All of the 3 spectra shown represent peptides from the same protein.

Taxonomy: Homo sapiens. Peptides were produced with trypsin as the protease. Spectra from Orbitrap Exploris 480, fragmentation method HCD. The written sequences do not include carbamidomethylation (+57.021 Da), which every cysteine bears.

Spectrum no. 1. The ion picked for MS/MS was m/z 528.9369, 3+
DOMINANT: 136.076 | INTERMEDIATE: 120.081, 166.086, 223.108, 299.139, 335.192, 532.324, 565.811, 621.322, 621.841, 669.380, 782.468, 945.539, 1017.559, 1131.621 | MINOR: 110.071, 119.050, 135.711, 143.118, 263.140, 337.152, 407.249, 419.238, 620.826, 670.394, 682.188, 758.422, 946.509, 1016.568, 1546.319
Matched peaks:
166.086 → y1
263.140 → y2
419.238 → y3
532.324 → y4
669.380 → y5
335.192 → y5^2
782.468 → y6
945.539 → y7
1016.568 → y8
565.811 → y9^2
621.322 → y10-NH3^2
299.139 → a2
407.249 → int HLR
110.071 → Imm-H
120.081 → Imm-F
136.076 → Imm-Y
Peptide call: YYQNAYLHLRPF, 0.99

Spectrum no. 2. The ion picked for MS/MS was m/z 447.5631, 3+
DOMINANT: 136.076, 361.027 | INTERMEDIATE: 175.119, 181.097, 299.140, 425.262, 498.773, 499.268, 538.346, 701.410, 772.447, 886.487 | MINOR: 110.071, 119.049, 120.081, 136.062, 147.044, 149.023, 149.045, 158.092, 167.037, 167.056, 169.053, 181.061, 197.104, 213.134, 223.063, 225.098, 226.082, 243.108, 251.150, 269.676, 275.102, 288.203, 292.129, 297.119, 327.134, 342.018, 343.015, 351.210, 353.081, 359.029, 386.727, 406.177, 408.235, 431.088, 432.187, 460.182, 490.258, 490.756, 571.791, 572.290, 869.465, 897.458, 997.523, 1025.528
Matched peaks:
175.119 → y1
288.203 → y2
425.262 → y3
213.134 → y3^2
538.346 → y4
269.676 → y4^2
701.410 → y5
351.210 → y5^2
772.447 → y6
386.727 → y6^2
886.487 → y7
327.134 → b2
158.092 → y1-NH3
408.235 → y3-NH3
869.465 → y7-NH3
997.523 → y8-NH3
499.268 → y8-NH3^2
299.140 → a2
243.108 → int QN
251.150 → int LH
292.129 → int YQ
110.071 → Imm-H
136.076 → Imm-Y
Peptide call: YYQNAYLHLR, 0.99

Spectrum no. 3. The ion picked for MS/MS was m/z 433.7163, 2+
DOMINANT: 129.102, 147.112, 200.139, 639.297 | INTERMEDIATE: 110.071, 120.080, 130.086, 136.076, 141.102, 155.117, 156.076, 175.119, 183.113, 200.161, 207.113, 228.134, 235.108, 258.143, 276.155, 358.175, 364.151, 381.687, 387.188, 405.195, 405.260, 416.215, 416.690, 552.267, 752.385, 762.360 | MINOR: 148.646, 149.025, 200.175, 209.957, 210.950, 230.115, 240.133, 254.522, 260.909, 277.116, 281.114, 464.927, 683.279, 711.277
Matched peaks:
147.112 → y1
276.155 → y2
405.195 → y3
552.267 → y4
639.297 → y5
752.385 → y6
228.134 → b2
129.102 → y1-H2O
130.086 → y1-NH3
258.143 → y2-H2O
387.188 → y3-H2O
200.139 → a2
207.113 → int SF-CO
235.108 → int SF
277.116 → int FE
364.151 → int SFE
120.080 → Imm-F
Peptide call: NISFEEK, 0.99

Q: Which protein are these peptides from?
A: Alpha-2-macroglobulin-like protein 1 (A2ML1, A8K2U0).

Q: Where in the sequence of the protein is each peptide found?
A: NISFEEK (104-110), YYQNAYLHLR (434-443), YYQNAYLHLRPF (434-445).

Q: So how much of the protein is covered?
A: They cover 1% of the protein, 19 of its 1454 residues.